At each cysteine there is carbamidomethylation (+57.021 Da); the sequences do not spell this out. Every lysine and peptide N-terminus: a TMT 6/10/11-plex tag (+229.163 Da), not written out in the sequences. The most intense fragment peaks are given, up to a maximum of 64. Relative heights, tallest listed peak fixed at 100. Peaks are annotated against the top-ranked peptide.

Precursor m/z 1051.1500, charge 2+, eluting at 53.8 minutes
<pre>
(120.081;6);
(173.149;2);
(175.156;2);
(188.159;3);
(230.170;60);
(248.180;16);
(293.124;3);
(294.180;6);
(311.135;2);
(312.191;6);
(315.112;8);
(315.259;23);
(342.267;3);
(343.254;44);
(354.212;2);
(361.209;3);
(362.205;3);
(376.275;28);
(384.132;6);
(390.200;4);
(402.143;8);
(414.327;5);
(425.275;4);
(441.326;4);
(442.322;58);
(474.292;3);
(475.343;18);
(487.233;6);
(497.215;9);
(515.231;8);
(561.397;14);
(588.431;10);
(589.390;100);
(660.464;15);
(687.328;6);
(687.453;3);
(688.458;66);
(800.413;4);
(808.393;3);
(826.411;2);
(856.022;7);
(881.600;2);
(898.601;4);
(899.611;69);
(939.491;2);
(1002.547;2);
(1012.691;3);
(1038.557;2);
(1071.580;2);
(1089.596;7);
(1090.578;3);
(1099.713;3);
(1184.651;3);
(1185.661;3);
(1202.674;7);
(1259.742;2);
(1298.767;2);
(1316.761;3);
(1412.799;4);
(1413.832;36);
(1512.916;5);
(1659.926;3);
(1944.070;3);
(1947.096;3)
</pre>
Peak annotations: 376.28: y_1 +K; 475.34: y_2 +V; 588.43: y_3 +I; 899.61: y_6 +PLT; 1012.69: y_7 +I; 1099.71: y_8 +S; 1259.74: y_9 +C; 1316.76: y_10 +G; 1413.83: y_11 +P; 1512.92: y_12 +V; 343.25: b_1 +I; 442.32: b_2 +V; 589.39: b_3 +F; 688.46: b_4 +V; 1002.55: b_7 +PGC; 1089.60: b_8 +S; 1202.67: b_9 +I; 1412.80: b_11 +PL; 881.60: y_6-H2O; 1298.77: y_10-H2O; 1071.58: b_8-H2O; 1184.65: b_9-H2O; 315.26: a_1; 414.33: a_2; 561.40: a_3; 660.46: a_4; 294.18: int. PLT-H2O; 312.19: int. PLT; 315.11: int. PGC; 402.14: int. PGCS; 425.28: int. IPLT; 515.23: int. PGCSI; 120.08: imm F; 230.17: intact tag; 1185.66: b_9-H2O M+1
Top candidate: IVFVPGCSIPLTIVK
Confidence: high
PTMs: only the fixed ones; Elemental formula: C94[13C]8H171N19[15N]2O23S; Bonds covered: 13 of 14; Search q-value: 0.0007; Protein: Arginine--tRNA ligase, cytoplasmic (RARS1, P54136); Protein positions: 363-377; Order taken from the database: P10-L11

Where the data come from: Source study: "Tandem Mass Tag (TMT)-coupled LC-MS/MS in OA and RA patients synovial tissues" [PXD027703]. Sample organism: Homo sapiens. Recorded for this sample: run type: fraction series; material: synovial tissue; mixed groups: rheumatoid arthritis pools and osteoarthritis pools; extract: high pH reversed-phase peptide fraction. Protein cleavage by trypsin. Peptides were fragmented with HCD and the spectra were recorded on Q Exactive.